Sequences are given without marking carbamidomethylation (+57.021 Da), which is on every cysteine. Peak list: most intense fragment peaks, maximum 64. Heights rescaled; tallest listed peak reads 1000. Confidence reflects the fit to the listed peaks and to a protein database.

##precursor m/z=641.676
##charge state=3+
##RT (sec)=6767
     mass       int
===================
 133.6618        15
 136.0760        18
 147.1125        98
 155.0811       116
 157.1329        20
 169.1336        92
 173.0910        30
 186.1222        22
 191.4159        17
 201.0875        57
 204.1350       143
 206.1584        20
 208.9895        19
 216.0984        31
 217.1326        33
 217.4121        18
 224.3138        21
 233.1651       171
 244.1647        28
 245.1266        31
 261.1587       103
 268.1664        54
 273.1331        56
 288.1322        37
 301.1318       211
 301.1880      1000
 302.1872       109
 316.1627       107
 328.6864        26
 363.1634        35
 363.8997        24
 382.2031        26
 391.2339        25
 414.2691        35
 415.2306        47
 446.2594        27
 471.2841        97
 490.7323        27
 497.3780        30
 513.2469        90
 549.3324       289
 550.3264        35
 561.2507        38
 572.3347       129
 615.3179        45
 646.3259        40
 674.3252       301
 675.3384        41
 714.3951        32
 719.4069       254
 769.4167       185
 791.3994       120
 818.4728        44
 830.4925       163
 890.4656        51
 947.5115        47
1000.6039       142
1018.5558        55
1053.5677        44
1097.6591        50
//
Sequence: HYPYIPVANVFTNFLK, confident, 99%
Modified residues: none
Explained intensity: 24%
Bond coverage: 8 of 15
Organism: Saccharomyces cerevisiae
Neutral mass: 1922.006 Da
Annotation: {"136.08": "Imm-Y", "147.11": "y1", "204.14": "y3^2", "261.16": "y4^2", "268.17": "internal-PVA", "273.13": "a2", "301.13": "b2", "363.16": "internal-FTN", "561.25": "b4", "674.33": "b5", "769.42": "y6", "1053.57": "y9"}

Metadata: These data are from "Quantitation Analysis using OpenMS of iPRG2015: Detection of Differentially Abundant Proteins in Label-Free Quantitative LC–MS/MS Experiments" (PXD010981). Sampled organism(s): Saccharomyces cerevisiae. Sample details: strain: S288c (ATCC 204508); material: tryptic digest of whole cells with spiked-in protein digests; spike-in mixture: sample 1. Protease: trypsin. MS/MS on Q Exactive, fragmentation by HCD.